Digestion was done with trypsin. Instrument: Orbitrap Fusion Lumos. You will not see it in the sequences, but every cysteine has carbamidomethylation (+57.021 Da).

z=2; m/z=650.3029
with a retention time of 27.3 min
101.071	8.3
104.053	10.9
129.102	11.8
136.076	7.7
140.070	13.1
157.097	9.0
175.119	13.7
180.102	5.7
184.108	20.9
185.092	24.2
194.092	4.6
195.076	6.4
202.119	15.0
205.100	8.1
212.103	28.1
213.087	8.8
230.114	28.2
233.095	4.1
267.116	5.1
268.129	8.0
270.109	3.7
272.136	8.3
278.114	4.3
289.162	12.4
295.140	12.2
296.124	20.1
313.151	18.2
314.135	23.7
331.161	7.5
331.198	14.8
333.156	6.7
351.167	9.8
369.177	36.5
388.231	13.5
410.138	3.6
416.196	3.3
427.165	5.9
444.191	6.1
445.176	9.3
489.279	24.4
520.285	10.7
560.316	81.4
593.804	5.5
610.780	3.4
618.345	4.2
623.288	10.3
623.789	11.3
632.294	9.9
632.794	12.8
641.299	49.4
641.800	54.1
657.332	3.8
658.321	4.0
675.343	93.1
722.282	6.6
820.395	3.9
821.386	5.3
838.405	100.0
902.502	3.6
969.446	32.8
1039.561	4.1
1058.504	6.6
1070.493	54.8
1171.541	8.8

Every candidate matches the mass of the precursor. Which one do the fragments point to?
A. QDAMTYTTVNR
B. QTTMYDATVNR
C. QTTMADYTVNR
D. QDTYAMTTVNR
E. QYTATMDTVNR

Chosen: B (QTTMYDATVNR). Matched b and y ions by option: 5 for A, 12 for B, 10 for C, 5 for D and 5 for E.

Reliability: 0.99
Fragment annotation: a(1) at 101.071, M immonium at 104.053, Y immonium at 136.076, y(1) at 175.119, a(2) at 202.119, TM-CO internal at 205.100, b(2)-H2O at 212.103, b(2)-NH3 at 213.087, b(2) at 230.114, TM internal at 233.095, y(2)-NH3 at 272.136, y(2) at 289.162, b(3)-H2O at 313.151, b(3)-NH3 at 314.135, b(3) at 331.161, y(3) at 388.231, MYD internal at 410.138, b(4)-H2O at 444.191, b(4)-NH3 at 445.176, y(4) at 489.279, y(5) at 560.316, precursor-H2O²⁺ at 641.299, precursor-H2O²⁺ 13C at 641.800, y(6)-H2O at 657.332, y(6)-NH3 at 658.321, y(6) at 675.343, b(6)-H2O at 722.282, y(7)-H2O at 820.395, y(7)-NH3 at 821.386, y(7) at 838.405, y(8) at 969.446, y(9) at 1070.493, y(10) at 1171.541